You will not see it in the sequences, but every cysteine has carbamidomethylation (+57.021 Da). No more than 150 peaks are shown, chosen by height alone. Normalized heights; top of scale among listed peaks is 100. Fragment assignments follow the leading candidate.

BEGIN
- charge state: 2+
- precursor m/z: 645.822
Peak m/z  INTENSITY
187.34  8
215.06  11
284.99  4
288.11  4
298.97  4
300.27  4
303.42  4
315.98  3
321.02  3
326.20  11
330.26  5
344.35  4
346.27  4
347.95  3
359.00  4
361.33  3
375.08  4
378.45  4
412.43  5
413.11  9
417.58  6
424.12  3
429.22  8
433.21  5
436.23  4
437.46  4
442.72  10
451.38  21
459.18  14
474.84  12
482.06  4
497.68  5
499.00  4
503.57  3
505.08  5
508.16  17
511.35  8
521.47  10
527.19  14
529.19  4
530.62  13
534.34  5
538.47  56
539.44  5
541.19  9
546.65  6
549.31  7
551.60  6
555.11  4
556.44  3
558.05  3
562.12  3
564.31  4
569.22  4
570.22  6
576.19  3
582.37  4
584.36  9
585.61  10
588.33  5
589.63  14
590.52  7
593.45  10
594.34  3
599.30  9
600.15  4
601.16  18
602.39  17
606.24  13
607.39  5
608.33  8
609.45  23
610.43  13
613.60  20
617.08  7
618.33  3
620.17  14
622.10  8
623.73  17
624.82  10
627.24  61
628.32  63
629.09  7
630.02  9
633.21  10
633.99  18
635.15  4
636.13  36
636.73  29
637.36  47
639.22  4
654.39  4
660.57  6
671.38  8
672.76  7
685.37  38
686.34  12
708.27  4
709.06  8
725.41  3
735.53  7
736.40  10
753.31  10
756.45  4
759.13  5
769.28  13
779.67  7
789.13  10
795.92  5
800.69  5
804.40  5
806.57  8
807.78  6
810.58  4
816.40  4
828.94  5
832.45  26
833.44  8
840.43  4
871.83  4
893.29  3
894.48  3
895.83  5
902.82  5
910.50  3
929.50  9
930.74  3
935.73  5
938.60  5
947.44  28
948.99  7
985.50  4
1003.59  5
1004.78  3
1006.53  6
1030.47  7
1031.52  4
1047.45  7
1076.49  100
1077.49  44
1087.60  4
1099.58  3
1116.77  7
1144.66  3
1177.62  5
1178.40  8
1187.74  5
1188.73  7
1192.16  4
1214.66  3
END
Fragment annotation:
215.06  b2
326.20  b3-H2O
451.38  y3
459.18  b4
538.47  y4 or y8++
588.33  b5-H2O
606.24  b5
607.39  b5 isotope
636.73  prec-H2O++
685.37  y5
686.34  y5 isotope
753.31  b6
832.45  y6
833.44  y6 isotope
840.43  b7
929.50  y7-H2O
947.44  y7
985.50  b8-H2O
1076.49  y8
1077.49  y8 isotope
1177.62  y9
Candidate peptides:
  LTEDFFSYLR | 99%
Modifications: none
Formula: C61H87N13O18
Theoretical neutral mass: 1289.6292 Da
Matched intensity: 31%
Cleavages seen: 7 of 9
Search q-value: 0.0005
Protein match: Uncharacterized protein (KP509_06G009400, A0A8T2UK83)
Location: 124-133
Protein's organism: Ceratopteris richardii
Observed mass: 1289.629 Da
Residues whose order the peaks leave open: Y8-R10

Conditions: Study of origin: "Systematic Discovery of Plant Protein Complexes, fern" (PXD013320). Sample origin: Ceratopteris richardii. Conditions of this sample: run type: fraction series; material: frond extract; extract: native extract, size exclusion chromatography. Digest: trypsin. What were the spectra measured on? Orbitrap Fusion. MS2 resolution: low (0.5 m/z tolerance).